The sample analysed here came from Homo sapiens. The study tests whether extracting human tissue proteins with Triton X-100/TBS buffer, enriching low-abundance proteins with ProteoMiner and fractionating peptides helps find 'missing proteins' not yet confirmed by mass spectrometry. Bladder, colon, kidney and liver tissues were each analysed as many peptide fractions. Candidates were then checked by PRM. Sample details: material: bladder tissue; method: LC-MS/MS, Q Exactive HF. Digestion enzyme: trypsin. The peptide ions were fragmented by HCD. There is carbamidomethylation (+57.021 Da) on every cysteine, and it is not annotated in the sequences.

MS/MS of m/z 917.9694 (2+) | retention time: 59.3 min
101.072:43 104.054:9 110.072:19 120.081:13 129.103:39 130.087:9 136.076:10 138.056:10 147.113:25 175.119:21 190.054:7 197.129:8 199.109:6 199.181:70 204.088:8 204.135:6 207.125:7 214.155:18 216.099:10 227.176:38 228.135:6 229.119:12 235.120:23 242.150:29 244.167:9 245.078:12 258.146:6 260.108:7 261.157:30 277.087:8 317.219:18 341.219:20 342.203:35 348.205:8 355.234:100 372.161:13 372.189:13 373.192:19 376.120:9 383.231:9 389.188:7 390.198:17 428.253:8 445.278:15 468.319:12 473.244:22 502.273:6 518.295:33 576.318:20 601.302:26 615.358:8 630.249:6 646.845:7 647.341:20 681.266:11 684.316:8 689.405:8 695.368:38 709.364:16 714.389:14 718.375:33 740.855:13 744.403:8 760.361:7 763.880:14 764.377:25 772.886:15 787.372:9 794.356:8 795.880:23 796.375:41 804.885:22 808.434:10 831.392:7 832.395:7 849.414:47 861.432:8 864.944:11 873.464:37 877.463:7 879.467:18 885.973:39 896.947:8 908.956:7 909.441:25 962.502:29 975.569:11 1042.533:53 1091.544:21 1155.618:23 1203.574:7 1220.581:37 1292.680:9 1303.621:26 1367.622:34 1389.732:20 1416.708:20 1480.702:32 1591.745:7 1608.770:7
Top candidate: LIQLM[Oxidation]EEIMAEKENK (99%)
Theoretical neutral mass: 1833.9216 Da
Precursor mass error: +1.4 ppm
Organism: Homo sapiens
Residues whose order the peaks leave open: none
Peak annotations: immonium Q (101.072) | immonium M (104.054) | y_1-H2O (129.103) | y_1-NH3 (130.087) | y_1 (147.113) | a_2 (199.181) | internal-IQ-CO (214.155) | b_2 (227.176) | internal-IQ (242.150) | internal-EK (258.146) | y_2 (261.157) | internal-M[Oxidation]E (277.087) | b_3 (355.234) | y_3-H2O (372.189) | internal-QLM[Oxidation] (389.188) | y_3 (390.198) | b_4 (468.319) | y_8-NH3++ (473.244) | internal-IQLM[Oxidation] (502.273) | y_4 (518.295) | b_5 (615.358) | y_5 (647.341) | y_11++ (684.316) | y_6 (718.375) | y_12++ (740.855) | b_6 (744.403) | y_13-CH4SO++ (772.886) | y_13-H2O++ (795.880) | y_13-NH3++ (796.375) | y_13++ (804.885) | y_7-NH3 (832.395) | y_7 (849.414) | y_14++ (861.432) | precursor-CH4SO++ (885.973) | precursor-H2O++ (908.956) | y_8 (962.502) | y_9 (1091.544) | y_10-NH3 (1203.574) | y_10 (1220.581) | y_11-CH4SO (1303.621) | y_11 (1367.622) | y_12-CH4SO (1416.708) | y_12 (1480.702) | y_13-NH3 (1591.745) | y_13 (1608.770)